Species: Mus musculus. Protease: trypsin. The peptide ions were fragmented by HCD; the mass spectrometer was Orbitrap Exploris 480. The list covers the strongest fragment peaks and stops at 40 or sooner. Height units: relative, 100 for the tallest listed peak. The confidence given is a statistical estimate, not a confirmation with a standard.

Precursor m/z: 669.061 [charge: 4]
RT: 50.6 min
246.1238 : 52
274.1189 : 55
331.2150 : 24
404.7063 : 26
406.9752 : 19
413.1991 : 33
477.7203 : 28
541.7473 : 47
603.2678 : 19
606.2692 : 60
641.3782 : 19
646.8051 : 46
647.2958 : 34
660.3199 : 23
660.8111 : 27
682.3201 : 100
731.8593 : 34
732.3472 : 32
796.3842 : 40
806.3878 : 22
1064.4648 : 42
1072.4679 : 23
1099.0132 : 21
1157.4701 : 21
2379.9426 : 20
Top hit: TSVRDHEEQEVASGGPADQFSDRR (fairly confident)
Elemental formula: C108H169N37O43
Source protein: Protein ABHD15 (Abhd15, Q5F2F2)
Residues: 31-54
Order taken from the database: T1-E7, S13-D18, Q19-D22
Peak identities: y2 at 331.22 | y6 2+ at 404.71 | y12 2+ at 646.81 | y13 2+ at 682.32 | y14 2+ at 731.86 | y15 2+ at 796.38 | b7 2+ at 413.20 | b8 2+ at 477.72 | b9 2+ at 541.75 | b10 2+ at 606.27 | b9-H2O at 1064.46 | b11-NH3 2+ at 647.30